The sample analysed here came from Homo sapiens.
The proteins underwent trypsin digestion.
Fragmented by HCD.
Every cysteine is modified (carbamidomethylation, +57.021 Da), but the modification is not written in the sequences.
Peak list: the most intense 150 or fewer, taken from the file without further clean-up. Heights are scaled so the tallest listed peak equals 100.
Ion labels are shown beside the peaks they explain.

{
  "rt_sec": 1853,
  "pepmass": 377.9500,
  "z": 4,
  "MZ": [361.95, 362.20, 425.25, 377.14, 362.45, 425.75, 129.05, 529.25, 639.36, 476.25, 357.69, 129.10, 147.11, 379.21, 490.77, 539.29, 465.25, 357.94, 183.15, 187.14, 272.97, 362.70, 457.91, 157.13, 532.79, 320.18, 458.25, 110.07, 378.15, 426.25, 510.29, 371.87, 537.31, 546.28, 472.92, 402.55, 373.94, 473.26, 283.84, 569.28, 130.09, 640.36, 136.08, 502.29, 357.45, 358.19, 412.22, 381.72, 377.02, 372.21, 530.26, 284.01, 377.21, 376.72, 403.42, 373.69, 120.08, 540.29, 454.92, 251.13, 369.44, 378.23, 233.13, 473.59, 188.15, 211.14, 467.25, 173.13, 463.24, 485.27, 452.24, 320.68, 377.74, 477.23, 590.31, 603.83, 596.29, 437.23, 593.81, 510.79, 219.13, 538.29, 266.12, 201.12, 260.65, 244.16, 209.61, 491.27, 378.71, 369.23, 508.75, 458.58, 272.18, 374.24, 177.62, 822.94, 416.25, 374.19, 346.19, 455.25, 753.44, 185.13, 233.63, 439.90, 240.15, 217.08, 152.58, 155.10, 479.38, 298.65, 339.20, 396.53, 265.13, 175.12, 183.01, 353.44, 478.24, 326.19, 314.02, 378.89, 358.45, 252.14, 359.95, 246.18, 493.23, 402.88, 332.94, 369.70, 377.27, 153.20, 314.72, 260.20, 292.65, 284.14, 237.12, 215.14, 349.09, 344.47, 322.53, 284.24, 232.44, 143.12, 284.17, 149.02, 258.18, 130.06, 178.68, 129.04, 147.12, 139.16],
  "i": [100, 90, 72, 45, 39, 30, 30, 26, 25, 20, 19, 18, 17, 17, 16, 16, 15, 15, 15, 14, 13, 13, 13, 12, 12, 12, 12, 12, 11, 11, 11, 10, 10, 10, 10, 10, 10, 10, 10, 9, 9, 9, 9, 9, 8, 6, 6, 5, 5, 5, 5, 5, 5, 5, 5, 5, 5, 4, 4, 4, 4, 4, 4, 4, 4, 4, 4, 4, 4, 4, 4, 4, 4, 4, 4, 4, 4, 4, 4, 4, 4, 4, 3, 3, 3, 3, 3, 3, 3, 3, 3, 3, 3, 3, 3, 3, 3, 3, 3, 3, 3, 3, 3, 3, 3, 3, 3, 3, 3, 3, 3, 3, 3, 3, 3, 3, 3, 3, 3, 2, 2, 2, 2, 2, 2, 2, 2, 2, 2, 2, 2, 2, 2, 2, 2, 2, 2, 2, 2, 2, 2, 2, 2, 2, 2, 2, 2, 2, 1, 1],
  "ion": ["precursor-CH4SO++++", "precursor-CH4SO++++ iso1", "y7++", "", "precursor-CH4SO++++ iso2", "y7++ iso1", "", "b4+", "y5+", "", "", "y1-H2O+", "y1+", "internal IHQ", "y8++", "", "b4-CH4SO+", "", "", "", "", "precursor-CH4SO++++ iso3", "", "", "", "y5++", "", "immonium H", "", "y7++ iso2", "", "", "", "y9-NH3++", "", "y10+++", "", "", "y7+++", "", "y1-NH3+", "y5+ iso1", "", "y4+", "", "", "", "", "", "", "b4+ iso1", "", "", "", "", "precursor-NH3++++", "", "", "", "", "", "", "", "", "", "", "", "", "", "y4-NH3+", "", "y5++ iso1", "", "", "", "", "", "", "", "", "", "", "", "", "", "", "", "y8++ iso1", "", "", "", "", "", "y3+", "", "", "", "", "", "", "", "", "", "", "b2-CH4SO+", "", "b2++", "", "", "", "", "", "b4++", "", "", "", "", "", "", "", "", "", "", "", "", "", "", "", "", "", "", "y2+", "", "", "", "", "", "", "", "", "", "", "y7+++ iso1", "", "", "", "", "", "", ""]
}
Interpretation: M(ox)RPQMPIHQNLK
Conf.: 0.99
Also possible: -
Modified residues: oxidation on M1
Elemental formula: C64H109N21O17S2
Bonds covered: 8 of 11
Protein match: Phosphatidylinositol-3-phosphate phosphatase MTMR1 (MTMR1, Q13613)
Location: 608-619
Organism: Homo sapiens
Observed mass: 1507.771 Da